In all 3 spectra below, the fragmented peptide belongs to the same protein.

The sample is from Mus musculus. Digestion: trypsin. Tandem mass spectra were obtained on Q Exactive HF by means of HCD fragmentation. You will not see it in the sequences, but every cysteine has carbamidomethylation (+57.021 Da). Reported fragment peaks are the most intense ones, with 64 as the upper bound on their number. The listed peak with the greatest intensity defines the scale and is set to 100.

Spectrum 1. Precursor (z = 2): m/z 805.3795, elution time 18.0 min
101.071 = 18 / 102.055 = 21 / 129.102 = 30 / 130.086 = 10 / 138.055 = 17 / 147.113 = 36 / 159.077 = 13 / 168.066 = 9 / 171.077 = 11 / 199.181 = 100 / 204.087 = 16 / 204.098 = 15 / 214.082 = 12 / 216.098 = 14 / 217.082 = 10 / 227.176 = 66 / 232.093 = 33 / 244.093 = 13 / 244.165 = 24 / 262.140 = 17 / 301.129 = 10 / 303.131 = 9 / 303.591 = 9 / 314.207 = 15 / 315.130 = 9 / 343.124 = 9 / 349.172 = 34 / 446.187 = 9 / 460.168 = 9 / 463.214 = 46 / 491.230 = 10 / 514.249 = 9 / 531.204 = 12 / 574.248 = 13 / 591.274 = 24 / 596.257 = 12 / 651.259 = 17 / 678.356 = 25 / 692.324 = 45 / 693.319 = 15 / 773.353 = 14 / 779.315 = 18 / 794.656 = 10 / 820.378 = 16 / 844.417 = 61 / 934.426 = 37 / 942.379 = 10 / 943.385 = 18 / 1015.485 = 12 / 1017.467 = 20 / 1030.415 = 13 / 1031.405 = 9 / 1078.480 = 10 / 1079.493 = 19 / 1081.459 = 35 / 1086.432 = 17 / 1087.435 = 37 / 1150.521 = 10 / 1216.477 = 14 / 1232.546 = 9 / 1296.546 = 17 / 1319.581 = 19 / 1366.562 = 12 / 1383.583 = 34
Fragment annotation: a_2 at 199.181, b_2 at 227.176, y_4 at 463.214, y_6 at 692.324, y_8 at 934.426, y_1 at 147.113, y_9 at 1081.459, y_3 at 349.172, y_12 at 1383.583, y_1-H2O at 129.102, y_5 at 591.274, y_9-CH4SO at 1017.467, y_12-CH4SO at 1319.581, immonium Q at 101.071, y_2 at 262.140, y_11 at 1296.546, y_7 at 820.378, b_3 at 314.207, internal SQ at 216.098, b_7-NH3 at 773.353, y_5-NH3 at 574.248, y_10-H2O^2+ at 596.257, y_12-NH3 at 1366.562, y_1-NH3 at 130.086, internal SSQ at 303.131, y_11-CH4SO at 1232.546, y_4-NH3 at 446.187
Leading candidate: ILSSQM[Oxidation]NQTQNSDK, very strong, 99%

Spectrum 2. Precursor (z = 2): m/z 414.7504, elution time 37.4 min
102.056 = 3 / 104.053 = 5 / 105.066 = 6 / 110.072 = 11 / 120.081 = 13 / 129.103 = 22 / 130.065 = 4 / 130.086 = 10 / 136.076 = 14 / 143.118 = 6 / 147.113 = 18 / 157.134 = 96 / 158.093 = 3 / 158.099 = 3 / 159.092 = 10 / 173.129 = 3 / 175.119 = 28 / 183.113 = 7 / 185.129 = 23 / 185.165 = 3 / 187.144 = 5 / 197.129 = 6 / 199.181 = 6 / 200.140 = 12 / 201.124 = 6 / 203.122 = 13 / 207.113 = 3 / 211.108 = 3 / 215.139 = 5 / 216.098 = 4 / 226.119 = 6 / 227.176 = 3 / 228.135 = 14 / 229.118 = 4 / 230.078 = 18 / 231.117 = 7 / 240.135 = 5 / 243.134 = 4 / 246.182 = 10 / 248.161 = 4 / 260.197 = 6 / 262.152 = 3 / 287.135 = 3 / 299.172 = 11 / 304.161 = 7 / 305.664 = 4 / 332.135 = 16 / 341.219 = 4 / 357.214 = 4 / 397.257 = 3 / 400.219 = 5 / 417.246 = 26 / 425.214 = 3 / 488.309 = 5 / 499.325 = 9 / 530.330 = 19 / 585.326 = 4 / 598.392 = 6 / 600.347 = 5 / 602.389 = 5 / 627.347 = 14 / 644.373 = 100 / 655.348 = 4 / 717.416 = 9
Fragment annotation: y_5 at 644.373, a_2 at 157.134, y_1 at 175.119, y_3 at 417.246, b_2 at 185.129, y_4 at 530.330, internal IN at 228.135, y_5-NH3 at 627.347, internal IN-CO at 200.140, b_3 at 299.172, y_2 at 304.161, internal IL-CO at 199.181, y_3-NH3 at 400.219, internal LE-CO at 215.139, internal LE at 243.134, internal INI at 341.219, immonium E at 102.056, y_1-NH3 at 158.093, y_2-NH3 at 287.135, internal IL at 227.176
Leading candidate: AINILER, very strong, 98%

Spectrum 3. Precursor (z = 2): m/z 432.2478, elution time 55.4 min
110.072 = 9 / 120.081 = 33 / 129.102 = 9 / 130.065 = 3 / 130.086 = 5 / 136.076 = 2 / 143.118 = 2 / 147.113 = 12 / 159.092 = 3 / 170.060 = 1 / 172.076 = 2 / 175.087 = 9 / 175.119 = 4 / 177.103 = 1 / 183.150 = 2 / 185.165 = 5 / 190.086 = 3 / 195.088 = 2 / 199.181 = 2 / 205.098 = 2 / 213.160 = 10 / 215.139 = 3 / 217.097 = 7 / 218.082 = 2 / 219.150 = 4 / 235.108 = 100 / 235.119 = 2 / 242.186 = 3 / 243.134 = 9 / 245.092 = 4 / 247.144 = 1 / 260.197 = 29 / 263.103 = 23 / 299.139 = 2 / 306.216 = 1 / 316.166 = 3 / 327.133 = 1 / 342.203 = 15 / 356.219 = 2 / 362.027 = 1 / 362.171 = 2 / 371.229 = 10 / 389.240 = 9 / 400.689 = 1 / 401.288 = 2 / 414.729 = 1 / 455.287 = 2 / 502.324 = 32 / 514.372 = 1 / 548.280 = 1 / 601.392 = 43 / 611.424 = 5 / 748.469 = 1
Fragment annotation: a_2 at 235.108, y_5 at 601.392, immonium F at 120.081, y_4 at 502.324, y_2 at 260.197, b_2 at 263.103, internal VLE at 342.203, y_1 at 147.113, y_3-H2O at 371.229, internal VL at 213.160, internal LE at 243.134, y_3 at 389.240, y_1-H2O at 129.102, internal VL-CO at 185.165, y_1-NH3 at 130.086, internal FV-CO at 219.150, b_2-H2O at 245.092, y_2-H2O at 242.186, internal LE-CO at 215.139, b_3 at 362.171, internal VLEL at 455.287, internal LEL at 356.219, internal FV at 247.144
Leading candidate: DFVLELK, very strong, 99%

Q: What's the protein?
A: Guanylate-binding protein 7 (Gbp7, Q91Z40).

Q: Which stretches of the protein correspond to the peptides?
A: AINILER (27-33), DFVLELK (182-188), ILSSQMNQTQNSDK (621-634).

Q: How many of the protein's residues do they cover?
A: 28 of 638 residues (4%).